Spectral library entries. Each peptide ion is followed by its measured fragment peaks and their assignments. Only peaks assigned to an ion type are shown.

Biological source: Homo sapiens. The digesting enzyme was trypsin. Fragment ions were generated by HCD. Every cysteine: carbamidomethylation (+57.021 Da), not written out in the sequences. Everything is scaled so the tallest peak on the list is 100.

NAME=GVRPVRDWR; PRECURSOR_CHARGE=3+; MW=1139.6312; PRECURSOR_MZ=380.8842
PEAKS
112.087(5.55) Imm-R-NH3,
129.102(38.72) a(2),
157.097(5.70) b(2),
157.108(2.64) y(1)-H2O,
158.092(3.13) y(1)-NH3,
159.091(3.00) Imm-W,
169.134(2.25) int PV-CO,
175.119(16.97) y(1),
197.129(5.43) int PV,
313.199(10.32) b(3),
333.215(5.98) b(6) 2+,
343.187(1.67) y(2)-H2O,
344.171(6.20) y(2)-NH3,
353.230(2.82) int VRP,
361.198(100.00) y(2),
375.211(2.36) p-NH3 3+,
390.728(32.91) b(7) 2+,
406.216(2.61) y(6)-NH3 2+,
414.728(9.43) y(6) 2+,
468.255(15.91) int PVRD,
476.228(3.71) y(3),
481.325(3.78) a(5),
484.266(10.41) y(7)-NH3 2+,
492.299(3.64) b(5)-NH3,
492.774(5.50) y(7) 2+,
509.322(5.64) b(5),
615.300(2.22) y(4)-NH3,
763.420(2.03) b(7)-NH3
Assignment confidence: near certain, 99%

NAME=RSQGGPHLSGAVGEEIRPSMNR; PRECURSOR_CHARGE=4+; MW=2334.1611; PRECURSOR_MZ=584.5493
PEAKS
110.072(4.95) Imm-H,
175.120(9.85) y(1),
216.099(2.80) int SQ,
243.625(3.97) b(5) 2+,
289.162(4.96) y(2),
360.682(74.42) b(7) 2+,
417.224(18.65) b(8) 2+,
437.241(24.93) y(7) 2+,
460.739(15.13) b(9) 2+,
480.246(2.75) b(10)-H2O 2+,
486.244(24.04) b(5),
489.248(3.94) b(10) 2+,
501.758(4.93) y(8) 2+,
574.304(3.77) b(12) 2+,
580.047(11.55) p-H2O 4+,
580.296(23.02) p-NH3 4+,
580.545(18.56) p-NH3 4+ isotope,
594.795(5.62) y(10) 2+,
667.343(3.51) b(14) 2+,
679.850(3.17) y(12) 2+,
708.361(30.61) y(13) 2+,
720.354(18.33) b(7),
727.036(4.31) y(21) 3+,
731.857(5.86) b(15) 2+,
742.864(4.87) y(14)-H2O 2+,
751.876(100.00) y(14) 2+,
808.418(49.58) y(15) 2+,
876.949(4.76) y(16) 2+
Assignment confidence: near certain, 99%

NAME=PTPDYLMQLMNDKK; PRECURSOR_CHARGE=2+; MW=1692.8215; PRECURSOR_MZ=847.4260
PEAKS
129.103(9.94) y(1)-H2O,
130.087(3.30) y(1)-NH3,
136.076(7.64) Imm-Y,
147.114(7.65) y(1),
171.114(39.06) a(2),
185.094(8.01) int PD-CO,
199.109(34.42) b(2),
213.089(31.37) int PD,
275.211(29.69) y(2),
373.194(4.02) int LMQ,
376.154(37.82) int PDY,
411.191(7.67) b(4),
489.234(7.15) int PDYL,
504.282(8.00) y(4),
574.255(4.60) b(5),
635.323(20.45) y(5),
642.327(7.34) y(10) 2+,
739.849(6.51) y(12)-NH3 2+,
748.374(100.00) y(12) 2+,
798.900(8.34) y(13) 2+,
818.380(70.02) b(7),
838.431(5.89) p-H2O 2+,
859.447(15.55) y(7)-NH3,
876.464(27.03) y(7),
1007.513(44.07) y(8),
1120.594(19.15) y(9),
1283.651(23.06) y(10),
1398.680(6.41) y(11),
1495.746(39.09) y(12)
Assignment confidence: near certain, 99%

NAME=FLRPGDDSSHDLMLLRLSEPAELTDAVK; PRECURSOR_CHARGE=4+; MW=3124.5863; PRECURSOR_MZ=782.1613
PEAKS
102.055(23.96) Imm-E,
110.072(73.46) Imm-H,
120.081(82.44) Imm-F,
129.102(56.41) y(1)-H2O,
130.086(31.29) y(1)-NH3,
147.113(64.98) y(1),
173.128(14.18) int LS-CO,
201.123(20.54) int LS,
215.139(21.51) int LT,
217.082(16.46) int SE,
246.182(22.24) y(2),
298.140(21.66) int EPA,
317.218(31.68) y(3),
417.261(17.72) b(3),
472.259(16.90) y(9) 2+,
556.760(21.92) b(10) 2+,
614.273(100.00) b(11) 2+,
627.294(16.20) int PAELTD,
670.814(41.13) b(12) 2+,
686.364(31.89) b(6),
717.720(18.57) y(19) 3+,
718.055(27.37) y(19) 3+ isotope,
728.367(32.58) b(19) 3+,
736.334(20.00) b(13) 2+,
775.420(16.79) y(7),
777.652(17.27) p-H2O 4+,
777.902(36.18) p-NH3 4+,
778.158(31.27) p-NH3 4+ isotope,
784.397(30.16) b(21) 3+,
792.879(13.00) b(14) 2+,
793.382(13.80) b(14) 2+ isotope,
801.388(45.09) b(7),
827.413(41.08) b(22) 3+,
893.491(44.33) y(16) 2+,
943.510(33.85) y(9),
947.459(19.35) a(9),
950.033(36.75) y(17) 2+,
950.540(50.37) y(17) 2+ isotope,
957.435(15.75) b(9)-H2O,
975.454(51.29) b(9),
1007.551(54.38) y(18) 2+,
1027.525(17.06) b(18) 2+,
1092.050(60.78) b(19) 2+
Assignment confidence: very likely, 90%